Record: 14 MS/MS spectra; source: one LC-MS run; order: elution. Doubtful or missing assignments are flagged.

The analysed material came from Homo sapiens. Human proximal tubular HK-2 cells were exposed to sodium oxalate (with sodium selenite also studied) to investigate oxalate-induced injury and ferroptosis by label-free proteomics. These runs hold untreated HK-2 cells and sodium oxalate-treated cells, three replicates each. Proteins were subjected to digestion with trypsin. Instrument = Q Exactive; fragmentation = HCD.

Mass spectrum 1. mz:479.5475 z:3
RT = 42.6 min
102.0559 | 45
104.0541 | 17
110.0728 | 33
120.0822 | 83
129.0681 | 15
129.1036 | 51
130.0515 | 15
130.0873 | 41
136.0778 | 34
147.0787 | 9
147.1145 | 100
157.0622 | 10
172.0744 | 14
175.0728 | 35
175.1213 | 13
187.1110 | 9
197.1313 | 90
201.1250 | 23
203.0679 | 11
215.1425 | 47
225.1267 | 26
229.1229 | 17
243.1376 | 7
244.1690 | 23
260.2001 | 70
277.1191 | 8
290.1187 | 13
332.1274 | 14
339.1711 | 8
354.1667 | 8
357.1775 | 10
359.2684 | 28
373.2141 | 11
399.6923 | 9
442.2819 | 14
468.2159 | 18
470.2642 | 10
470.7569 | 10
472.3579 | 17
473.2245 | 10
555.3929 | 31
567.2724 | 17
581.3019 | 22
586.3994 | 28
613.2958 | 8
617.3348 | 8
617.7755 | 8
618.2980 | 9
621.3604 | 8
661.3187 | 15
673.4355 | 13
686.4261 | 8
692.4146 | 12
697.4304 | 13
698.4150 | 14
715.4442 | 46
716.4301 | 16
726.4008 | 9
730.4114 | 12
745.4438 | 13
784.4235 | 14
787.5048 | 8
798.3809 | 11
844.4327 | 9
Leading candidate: DSTGMFHWC(cam)APK (prob. 0.99)
Formula: C63H89N17O18S2
Precursor error: +13.5 ppm
Cleavages seen: 6 of 11
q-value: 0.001
Protein match: Calcium-activated potassium channel subunit alpha-1 (KCNMA1, Q12791)
Taxon: Homo sapiens
Cleavage: one end was not made by the enzyme
Order not shown by the fragments: D1-S2, T3-M5, W8-A10
Fragment annotation: y1 = 147.1145, y2 = 244.1690, y5 = 661.3187, y6 = 798.3809, y6^2 = 399.6923, y7^2 = 473.2245, y10^2 = 617.7755, b2 = 203.0679, y1-18 = 129.1036, y1-17 = 130.0873, a2 = 175.0728, internal TGM = 290.1187, imm(M) = 104.0541, imm(H) = 110.0728, imm(F) = 120.0822

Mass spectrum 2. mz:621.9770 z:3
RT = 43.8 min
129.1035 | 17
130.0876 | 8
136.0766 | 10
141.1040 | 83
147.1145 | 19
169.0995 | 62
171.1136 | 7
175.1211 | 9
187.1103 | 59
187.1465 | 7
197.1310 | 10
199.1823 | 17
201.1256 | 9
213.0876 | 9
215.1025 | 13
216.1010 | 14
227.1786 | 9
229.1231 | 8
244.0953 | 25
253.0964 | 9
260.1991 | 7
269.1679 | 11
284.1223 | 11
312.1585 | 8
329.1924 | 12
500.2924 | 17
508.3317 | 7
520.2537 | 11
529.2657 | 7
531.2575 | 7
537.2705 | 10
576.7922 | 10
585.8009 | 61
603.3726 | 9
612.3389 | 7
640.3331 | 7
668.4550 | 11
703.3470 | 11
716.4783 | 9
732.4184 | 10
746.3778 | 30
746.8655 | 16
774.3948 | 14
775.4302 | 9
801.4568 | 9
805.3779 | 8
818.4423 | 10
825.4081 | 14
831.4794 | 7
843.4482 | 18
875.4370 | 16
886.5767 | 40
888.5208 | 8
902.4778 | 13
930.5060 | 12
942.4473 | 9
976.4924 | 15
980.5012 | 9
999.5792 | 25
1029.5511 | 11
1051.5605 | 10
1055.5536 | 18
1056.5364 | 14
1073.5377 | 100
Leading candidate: DVSAPDVEAHGPEWNLK (prob. 0.90)
Formula: C82H122N22O28
Precursor error: +15.7 ppm
Cleavages seen: 8 of 16
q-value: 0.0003
Protein match: Neuroblast differentiation-associated protein AHNAK (AHNAK, Q09666)
Taxon: Homo sapiens
Cleavage: one end was not made by the enzyme
Order not shown by the fragments: D1-V2, S3-A4, P5-D6, V7-E8, G11-N15
Fragment annotation: y1 = 147.1145, y2 = 260.1991, y7 = 843.4482, y8 = 980.5012, y9 = 1051.5605, y11^2 = 640.3331, y13^2 = 746.3778, y15^2 = 825.4081, b2 = 215.1025, y1-18 = 129.1035, y1-17 = 130.0876, b3-18 = 284.1223, a2 = 187.1103

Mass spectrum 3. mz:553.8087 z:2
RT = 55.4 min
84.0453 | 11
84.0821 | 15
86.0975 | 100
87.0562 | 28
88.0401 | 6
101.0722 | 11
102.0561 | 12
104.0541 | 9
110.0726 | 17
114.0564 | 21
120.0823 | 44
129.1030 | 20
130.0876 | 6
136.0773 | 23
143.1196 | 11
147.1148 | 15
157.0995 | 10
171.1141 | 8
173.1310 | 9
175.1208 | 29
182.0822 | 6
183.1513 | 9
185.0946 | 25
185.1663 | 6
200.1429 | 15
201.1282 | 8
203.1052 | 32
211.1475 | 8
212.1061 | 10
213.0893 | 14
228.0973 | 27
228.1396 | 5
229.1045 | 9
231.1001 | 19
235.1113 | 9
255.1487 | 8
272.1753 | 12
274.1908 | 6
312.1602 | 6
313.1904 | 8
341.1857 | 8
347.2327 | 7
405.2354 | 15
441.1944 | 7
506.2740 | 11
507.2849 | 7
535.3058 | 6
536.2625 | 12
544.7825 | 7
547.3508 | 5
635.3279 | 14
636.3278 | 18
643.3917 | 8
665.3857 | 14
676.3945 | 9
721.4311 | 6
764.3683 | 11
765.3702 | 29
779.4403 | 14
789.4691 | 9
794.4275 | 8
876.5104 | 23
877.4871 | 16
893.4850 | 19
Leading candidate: TESLESLLSK (prob. 0.90)
Formula: C47H83N11O19
Precursor error: +14.6 ppm
Cleavages seen: 5 of 9
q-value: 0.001
Protein match: Cytoskeleton-associated protein 4 (CKAP4, Q07065)
Taxon: Homo sapiens
Cleavage: one end was not made by the enzyme
Order not shown by the fragments: T1-E2, S3-L4, S6-L7, L8-S9
Fragment annotation: y1 = 147.1148, y3 = 347.2327, y5 = 547.3508, y6 = 676.3945, y8 = 876.5104, b2 = 231.1001, y1-18 = 129.1030, y1-17 = 130.0876, b2-18 = 213.0893, a2 = 203.1052, imm(E-18) = 84.0453, imm(K-17) = 84.0821, imm(L/I) = 86.0975, imm(E) = 102.0561

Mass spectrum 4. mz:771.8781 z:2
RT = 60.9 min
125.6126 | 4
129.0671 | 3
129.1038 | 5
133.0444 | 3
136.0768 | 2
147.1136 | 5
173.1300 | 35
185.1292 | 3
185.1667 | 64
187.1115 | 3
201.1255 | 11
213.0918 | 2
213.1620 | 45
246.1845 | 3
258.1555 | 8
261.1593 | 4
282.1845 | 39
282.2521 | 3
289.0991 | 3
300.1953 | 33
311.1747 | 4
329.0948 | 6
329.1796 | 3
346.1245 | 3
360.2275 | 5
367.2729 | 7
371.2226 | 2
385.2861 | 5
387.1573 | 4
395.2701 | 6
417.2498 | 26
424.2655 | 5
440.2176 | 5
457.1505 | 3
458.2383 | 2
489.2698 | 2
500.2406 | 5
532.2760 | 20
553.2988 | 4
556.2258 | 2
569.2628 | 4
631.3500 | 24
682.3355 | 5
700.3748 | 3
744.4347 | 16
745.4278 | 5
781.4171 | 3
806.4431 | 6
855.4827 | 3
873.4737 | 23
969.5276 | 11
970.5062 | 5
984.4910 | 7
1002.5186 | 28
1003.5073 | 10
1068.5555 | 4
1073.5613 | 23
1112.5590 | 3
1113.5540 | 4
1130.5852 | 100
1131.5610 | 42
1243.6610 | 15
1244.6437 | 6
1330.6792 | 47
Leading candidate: EGC(cam)QVYGFLEVNK (prob. 0.75)
Fragment annotation: y1 = 147.1136, y2 = 261.1593, y3 = 360.2275, y4 = 489.2698, y7 = 806.4431, y8 = 969.5276, y1-18 = 129.1038, b3-18 = 329.0948, b4-18 = 457.1505, b5-18 = 556.2258, imm(C(cam)) = 133.0444, imm(Y) = 136.0768

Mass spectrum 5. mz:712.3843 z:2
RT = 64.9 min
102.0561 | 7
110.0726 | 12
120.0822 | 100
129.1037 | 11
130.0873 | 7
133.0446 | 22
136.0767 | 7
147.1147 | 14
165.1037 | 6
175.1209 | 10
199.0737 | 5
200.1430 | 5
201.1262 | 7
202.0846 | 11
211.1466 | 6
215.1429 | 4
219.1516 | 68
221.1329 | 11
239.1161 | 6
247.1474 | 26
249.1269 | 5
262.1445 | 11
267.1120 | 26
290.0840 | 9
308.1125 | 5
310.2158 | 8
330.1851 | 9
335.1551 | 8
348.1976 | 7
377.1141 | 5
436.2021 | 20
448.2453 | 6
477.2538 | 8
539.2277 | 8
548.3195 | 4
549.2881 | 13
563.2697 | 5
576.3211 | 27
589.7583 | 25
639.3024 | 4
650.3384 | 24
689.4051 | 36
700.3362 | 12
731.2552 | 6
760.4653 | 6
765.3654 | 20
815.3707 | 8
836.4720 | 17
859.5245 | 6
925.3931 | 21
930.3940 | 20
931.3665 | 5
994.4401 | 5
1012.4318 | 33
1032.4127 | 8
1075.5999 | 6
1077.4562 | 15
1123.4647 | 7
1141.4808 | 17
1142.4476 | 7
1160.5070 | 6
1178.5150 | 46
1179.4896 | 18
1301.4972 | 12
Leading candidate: SNFSEVTLAGLASK (prob. 0.75)
Fragment annotation: y1 = 147.1147, y8 = 760.4653, b2 = 202.0846, y1-18 = 129.1037, y1-17 = 130.0873, imm(E) = 102.0561, imm(F) = 120.0822

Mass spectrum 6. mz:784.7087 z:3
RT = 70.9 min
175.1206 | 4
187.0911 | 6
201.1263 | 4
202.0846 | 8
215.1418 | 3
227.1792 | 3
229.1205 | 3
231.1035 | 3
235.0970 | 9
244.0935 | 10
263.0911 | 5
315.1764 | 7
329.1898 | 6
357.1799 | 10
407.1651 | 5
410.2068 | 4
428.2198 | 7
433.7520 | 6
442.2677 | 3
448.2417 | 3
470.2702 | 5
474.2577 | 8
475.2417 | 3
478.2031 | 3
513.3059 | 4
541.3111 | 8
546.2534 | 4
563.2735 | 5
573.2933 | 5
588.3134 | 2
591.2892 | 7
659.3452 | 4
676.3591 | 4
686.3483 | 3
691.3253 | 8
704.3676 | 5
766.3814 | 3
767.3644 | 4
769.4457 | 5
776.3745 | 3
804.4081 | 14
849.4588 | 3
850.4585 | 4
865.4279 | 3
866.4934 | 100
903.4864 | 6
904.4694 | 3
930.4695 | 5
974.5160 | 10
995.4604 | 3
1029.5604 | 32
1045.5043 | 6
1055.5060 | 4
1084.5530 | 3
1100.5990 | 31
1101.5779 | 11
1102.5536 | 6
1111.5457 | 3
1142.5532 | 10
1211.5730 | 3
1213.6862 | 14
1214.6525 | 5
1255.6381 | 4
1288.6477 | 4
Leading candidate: MMTEAEQDKWQAVLQDC(cam)IR (prob. 0.99)
Formula: C98H158N28O33S3
Precursor error: +14.2 ppm
Cleavages seen: 12 of 18
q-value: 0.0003
Protein match: Protein Niban 2 (NIBAN2, Q96TA1)
Taxon: Homo sapiens
Cleavage: one end was not made by the enzyme
Order not shown by the fragments: T3-E4, A5-Q7, D8-K9, C17-I18
Fragment annotation: y1 = 175.1206, y3 = 448.2417, y4 = 563.2735, y5 = 691.3253, y6 = 804.4081, y7 = 903.4864, y8 = 974.5160, y9 = 1102.5536, y10 = 1288.6477, y12^2 = 766.3814, y15^2 = 930.4695, y17^2 = 1045.5043, b2 = 263.0911, y9-18 = 1084.5530, a2 = 235.0970

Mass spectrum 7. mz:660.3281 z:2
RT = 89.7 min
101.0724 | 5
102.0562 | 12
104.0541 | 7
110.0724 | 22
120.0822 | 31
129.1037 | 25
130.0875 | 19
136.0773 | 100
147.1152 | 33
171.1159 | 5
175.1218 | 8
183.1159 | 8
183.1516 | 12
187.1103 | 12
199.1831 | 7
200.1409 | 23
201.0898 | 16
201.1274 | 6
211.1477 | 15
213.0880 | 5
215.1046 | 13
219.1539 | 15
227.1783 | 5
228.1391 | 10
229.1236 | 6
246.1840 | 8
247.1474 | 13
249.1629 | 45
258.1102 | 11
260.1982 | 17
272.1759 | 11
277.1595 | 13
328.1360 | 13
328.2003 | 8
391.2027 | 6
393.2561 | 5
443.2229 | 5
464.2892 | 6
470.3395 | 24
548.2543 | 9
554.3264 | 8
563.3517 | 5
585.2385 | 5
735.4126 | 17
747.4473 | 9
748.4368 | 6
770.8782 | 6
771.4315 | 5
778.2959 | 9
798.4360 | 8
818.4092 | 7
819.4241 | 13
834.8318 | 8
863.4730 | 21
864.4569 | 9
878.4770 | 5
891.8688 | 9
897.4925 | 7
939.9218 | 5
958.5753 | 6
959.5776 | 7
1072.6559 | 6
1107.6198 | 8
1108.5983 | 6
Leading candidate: C(pyrocam)LAEGAGDVAFVK (prob. 0.70)
Fragment annotation: y1 = 147.1152, y2 = 246.1840, y3 = 393.2561, y4 = 464.2892, y5 = 563.3517, y7 = 735.4126, y9 = 863.4730, b3 = 328.1360, b6 = 585.2385, y1-18 = 129.1037, y1-17 = 130.0875, internal AEG = 258.1102, imm(E) = 102.0562, imm(F) = 120.0822

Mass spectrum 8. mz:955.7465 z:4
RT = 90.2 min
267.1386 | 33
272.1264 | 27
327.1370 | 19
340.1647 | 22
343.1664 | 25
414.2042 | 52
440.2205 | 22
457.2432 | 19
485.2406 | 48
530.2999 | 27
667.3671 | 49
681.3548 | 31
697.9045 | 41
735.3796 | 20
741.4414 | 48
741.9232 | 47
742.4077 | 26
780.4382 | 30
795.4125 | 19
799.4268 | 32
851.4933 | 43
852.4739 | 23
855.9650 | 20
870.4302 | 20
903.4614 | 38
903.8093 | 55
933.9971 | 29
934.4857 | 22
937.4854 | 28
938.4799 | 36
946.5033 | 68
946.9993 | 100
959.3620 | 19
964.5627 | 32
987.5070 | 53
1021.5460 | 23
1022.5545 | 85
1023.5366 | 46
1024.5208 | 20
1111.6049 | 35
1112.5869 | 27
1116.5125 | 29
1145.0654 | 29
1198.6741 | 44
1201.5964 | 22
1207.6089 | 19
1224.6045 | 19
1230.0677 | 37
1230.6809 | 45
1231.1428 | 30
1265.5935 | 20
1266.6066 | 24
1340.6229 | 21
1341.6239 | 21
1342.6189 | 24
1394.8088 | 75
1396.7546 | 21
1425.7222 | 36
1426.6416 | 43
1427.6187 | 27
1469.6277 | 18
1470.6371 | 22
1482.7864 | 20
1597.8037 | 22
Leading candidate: unidentified

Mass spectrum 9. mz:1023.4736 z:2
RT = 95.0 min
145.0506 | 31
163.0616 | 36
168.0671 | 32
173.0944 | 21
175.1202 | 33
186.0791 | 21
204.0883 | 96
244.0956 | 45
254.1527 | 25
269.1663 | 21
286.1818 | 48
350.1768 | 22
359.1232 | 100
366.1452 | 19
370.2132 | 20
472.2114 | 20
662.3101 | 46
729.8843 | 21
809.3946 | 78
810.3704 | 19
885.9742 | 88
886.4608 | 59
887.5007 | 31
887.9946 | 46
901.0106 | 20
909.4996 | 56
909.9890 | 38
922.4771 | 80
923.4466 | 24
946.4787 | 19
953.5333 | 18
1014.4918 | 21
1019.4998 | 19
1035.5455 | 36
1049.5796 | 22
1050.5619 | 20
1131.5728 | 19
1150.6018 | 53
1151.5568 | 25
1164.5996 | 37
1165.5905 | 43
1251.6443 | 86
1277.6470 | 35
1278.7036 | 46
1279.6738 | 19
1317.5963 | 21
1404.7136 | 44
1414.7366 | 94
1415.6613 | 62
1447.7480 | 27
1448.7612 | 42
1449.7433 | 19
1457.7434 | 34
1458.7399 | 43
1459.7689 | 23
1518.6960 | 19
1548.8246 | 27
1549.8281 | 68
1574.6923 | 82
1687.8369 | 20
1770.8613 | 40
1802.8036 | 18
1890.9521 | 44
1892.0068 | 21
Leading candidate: DQDLC(cam)YTDILFTEQER (prob. 0.99)
Formula: C87H132N22O33S
Precursor error: +13.6 ppm
Cleavages seen: 10 of 15
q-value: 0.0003
Protein match: 116 kDa U5 small nuclear ribonucleoprotein component (EFTUD2, Q15029)
Taxon: Homo sapiens
Cleavage: one end was not made by the enzyme
Order not shown by the fragments: D1-Q2, C5-Y6, T12-E15
Fragment annotation: y1 = 175.1202, y5 = 662.3101, y6 = 809.3946, y7 = 922.4771, y8 = 1035.5455, y9 = 1150.6018, y10 = 1251.6443, y12 = 1574.6923, y13 = 1687.8369, y14 = 1802.8036, b2 = 244.0956, b3 = 359.1232, b4 = 472.2114

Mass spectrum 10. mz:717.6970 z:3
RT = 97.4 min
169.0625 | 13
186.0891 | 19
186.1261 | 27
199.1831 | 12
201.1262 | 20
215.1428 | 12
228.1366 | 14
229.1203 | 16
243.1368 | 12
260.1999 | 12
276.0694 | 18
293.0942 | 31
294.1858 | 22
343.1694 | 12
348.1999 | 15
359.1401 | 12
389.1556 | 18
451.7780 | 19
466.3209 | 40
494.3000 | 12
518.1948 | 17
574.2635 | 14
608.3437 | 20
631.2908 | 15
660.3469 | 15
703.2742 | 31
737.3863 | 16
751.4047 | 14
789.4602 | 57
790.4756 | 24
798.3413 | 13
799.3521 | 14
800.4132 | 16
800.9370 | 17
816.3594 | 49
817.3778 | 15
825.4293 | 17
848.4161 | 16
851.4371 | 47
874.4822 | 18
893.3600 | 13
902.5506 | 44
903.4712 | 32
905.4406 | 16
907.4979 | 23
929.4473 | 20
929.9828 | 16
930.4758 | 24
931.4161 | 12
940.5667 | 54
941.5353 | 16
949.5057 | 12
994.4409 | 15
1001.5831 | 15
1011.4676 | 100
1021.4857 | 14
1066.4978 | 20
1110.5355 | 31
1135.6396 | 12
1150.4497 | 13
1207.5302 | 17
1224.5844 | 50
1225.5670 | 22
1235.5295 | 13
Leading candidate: RVPLPPELVEQFGHMQC(cam)N (prob. 0.65)
Fragment annotation: y2 = 293.0942, y7 = 893.3600, y9 = 1150.4497, b4 = 466.3209, b7 = 789.4602, b8 = 902.5506, b8^2 = 451.7780, b16^2 = 929.9828, y2-17 = 276.0694

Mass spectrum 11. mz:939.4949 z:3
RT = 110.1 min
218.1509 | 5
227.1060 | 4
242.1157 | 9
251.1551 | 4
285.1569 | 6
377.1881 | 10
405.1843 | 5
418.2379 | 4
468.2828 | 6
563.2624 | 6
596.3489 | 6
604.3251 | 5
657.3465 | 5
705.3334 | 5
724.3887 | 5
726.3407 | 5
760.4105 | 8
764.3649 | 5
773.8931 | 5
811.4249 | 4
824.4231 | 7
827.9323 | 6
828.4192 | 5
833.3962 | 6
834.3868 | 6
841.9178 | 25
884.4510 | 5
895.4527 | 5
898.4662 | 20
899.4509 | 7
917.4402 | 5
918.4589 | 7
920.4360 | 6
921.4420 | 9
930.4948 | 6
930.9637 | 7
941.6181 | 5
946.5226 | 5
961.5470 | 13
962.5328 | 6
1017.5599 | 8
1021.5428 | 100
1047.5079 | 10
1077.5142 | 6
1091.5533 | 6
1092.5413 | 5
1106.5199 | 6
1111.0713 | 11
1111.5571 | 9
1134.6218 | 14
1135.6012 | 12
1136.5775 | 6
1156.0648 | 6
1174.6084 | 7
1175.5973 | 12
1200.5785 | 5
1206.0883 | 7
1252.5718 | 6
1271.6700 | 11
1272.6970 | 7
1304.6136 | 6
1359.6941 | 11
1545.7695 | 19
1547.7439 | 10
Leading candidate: KPEIQPSDTSYLWHIPLSYVTEGR (prob. 0.90)
Formula: C129H194N32O39
Precursor error: +15.9 ppm
Cleavages seen: 7 of 23
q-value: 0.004
Protein match: Leucyl-cystinyl aminopeptidase (LNPEP, Q9UIQ6)
Taxon: Homo sapiens
Cleavage: one end was not made by the enzyme
Order not shown by the fragments: K1-I4, P6-D8, T9-L12, P16-R24
Fragment annotation: y9 = 1021.5428, y10 = 1134.6218, y11 = 1271.6700, y19^2 = 1111.0713, b4 = 468.2828, b5 = 596.3489, b8 = 895.4527, b12 = 1359.6941, b13 = 1545.7695, b14^2 = 841.9178, b15^2 = 898.4662, b13-18^2 = 764.3649, b14-17^2 = 833.3962, internal PE = 227.1060

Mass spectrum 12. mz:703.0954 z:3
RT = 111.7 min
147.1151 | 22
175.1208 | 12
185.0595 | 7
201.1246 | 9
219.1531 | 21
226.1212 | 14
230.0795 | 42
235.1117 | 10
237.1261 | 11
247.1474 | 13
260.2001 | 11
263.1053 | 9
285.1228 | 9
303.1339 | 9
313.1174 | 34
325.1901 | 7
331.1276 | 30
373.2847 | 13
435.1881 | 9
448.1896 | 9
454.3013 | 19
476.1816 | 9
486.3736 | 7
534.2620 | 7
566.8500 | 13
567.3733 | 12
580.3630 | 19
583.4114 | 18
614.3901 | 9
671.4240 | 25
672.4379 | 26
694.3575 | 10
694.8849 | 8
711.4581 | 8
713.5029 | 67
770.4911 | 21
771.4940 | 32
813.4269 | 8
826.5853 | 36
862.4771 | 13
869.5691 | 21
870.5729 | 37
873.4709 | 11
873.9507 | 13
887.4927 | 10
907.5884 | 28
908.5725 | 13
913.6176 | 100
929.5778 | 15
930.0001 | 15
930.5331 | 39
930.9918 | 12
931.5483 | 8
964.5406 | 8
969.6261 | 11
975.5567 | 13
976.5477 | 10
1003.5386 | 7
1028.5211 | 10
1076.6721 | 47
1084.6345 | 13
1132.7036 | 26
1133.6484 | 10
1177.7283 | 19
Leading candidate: ITFKPGAFIPGAPVQPVVLR (prob. 0.30)
Fragment annotation: y1 = 175.1208, y6 = 711.4581, y8 = 907.5884, y8^2 = 454.3013, y11 = 1132.7036, y11^2 = 566.8500, b8 = 862.4771, b9 = 975.5567

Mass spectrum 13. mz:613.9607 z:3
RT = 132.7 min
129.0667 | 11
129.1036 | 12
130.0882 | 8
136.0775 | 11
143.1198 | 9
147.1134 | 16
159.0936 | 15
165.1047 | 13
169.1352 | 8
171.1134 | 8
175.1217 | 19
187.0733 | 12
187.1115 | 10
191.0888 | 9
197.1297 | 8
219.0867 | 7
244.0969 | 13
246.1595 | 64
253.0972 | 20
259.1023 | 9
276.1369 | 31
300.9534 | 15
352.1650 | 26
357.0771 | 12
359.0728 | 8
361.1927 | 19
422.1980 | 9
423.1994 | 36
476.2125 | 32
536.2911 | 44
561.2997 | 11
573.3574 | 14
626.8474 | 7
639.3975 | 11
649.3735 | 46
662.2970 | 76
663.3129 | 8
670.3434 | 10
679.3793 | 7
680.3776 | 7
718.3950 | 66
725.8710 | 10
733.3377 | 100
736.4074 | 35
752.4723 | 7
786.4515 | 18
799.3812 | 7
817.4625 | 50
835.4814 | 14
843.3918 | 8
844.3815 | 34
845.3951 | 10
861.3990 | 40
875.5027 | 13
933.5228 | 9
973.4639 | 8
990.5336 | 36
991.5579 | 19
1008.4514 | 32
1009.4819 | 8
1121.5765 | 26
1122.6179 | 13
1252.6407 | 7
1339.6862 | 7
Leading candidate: GGEGAESMMGFFHELLK (prob. 0.90)
Formula: C81H122N20O25S2
Precursor error: +14.7 ppm
Cleavages seen: 8 of 16
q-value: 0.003
Protein match: 2-oxoadipate dehydrogenase complex component E1 (DHTKD1, Q96HY7)
Taxon: Homo sapiens
Cleavage: one end was not made by the enzyme
Order not shown by the fragments: G1-E3, G4-E6, F12-L16
Fragment annotation: y1 = 147.1134, y6 = 786.4515, y7 = 933.5228, y8 = 990.5336, y9 = 1121.5765, y9^2 = 561.2997, y10 = 1252.6407, y11^2 = 670.3434, b3 = 244.0969, y1-18 = 129.1036, y1-17 = 130.0882

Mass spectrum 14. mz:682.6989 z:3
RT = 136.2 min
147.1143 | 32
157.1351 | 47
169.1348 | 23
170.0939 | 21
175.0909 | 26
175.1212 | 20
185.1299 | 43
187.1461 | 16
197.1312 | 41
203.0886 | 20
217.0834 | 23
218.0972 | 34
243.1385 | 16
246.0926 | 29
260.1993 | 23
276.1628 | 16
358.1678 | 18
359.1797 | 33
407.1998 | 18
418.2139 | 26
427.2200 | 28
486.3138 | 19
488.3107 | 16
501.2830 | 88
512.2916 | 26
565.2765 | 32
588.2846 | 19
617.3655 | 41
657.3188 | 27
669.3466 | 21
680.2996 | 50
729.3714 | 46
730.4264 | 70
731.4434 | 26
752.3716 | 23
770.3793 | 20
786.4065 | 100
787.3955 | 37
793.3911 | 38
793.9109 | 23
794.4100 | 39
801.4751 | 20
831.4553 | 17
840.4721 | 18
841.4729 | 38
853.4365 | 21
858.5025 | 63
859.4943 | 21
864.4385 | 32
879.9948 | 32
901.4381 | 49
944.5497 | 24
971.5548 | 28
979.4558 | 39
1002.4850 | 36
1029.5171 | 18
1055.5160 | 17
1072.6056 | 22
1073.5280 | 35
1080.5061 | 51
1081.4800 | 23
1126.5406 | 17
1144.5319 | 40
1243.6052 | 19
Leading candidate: VIC(cam)KSDAPTGDVLLDEALK with an M+2 precursor (prob. 0.40)
Fragment annotation: y1 = 147.1143, y2 = 260.1993, y7 = 801.4751, y10 = 1072.6056, b4 = 501.2830, b10 = 1029.5171, b11 = 1144.5319, b12 = 1243.6052, b8-18 = 853.4365, b8-18^2 = 427.2200, b11-18 = 1126.5406